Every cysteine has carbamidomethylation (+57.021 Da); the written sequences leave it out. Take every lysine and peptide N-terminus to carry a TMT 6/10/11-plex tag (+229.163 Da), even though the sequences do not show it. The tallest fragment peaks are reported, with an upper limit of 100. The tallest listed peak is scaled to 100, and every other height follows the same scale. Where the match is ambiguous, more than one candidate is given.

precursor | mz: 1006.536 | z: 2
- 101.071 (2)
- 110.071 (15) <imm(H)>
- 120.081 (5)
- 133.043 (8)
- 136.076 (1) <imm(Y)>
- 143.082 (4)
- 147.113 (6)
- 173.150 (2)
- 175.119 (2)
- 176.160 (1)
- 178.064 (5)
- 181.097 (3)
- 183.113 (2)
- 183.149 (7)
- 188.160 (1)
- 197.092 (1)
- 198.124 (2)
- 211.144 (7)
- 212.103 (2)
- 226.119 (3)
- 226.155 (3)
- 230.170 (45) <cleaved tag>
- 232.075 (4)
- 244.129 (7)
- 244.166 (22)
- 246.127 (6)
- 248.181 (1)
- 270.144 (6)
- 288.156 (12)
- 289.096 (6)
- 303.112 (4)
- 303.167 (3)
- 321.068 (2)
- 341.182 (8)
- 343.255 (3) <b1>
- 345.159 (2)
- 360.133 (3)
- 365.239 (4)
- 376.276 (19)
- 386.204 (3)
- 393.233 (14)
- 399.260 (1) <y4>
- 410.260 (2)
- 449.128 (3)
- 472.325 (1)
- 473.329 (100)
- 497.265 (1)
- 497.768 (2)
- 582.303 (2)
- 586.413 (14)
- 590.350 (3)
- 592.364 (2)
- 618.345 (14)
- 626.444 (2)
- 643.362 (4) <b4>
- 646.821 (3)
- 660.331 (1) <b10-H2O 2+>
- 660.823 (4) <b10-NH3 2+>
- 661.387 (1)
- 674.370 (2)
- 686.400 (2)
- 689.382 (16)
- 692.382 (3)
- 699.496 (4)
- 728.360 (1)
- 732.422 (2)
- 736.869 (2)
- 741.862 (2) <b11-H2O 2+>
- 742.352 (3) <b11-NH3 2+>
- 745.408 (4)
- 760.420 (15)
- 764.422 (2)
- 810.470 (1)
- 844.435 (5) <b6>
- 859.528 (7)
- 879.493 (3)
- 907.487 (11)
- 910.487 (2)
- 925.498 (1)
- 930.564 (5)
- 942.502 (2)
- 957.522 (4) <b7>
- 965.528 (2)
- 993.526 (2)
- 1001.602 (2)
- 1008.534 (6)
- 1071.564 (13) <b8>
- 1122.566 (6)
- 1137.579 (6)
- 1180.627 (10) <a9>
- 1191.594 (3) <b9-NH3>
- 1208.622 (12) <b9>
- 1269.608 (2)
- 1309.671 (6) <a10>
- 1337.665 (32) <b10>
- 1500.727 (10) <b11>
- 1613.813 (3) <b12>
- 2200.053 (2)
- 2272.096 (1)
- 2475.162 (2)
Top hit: IANDNSLNHEYLPILG [99%]
Mods: only the fixed ones
Formula: C87[13C]4H143N22[15N]O28
Matched intensity: 28%
Bond coverage: 9 of 15
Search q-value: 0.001
From protein: Aspartate aminotransferase, cytoplasmic (GOT1, P17174)
Protein positions: 61-76
Precursor neutral mass: 2011.057 Da
Stretches of unproven order: A2-D4, N5-S6, P13-G16

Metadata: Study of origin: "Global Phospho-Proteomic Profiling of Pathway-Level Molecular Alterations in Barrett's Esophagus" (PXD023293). The origin of the sample is Homo sapiens. Experimental condition: material: esophageal biopsy; multiplexed: Barrett's esophagus, paired adjacent normal and non-Barrett's control biopsies. Proteins were subjected to digestion with trypsin. Spectra were acquired on Q Exactive HF-X. Processing: isotope clusters collapsed and converted to charge 1; other peaks left as measured.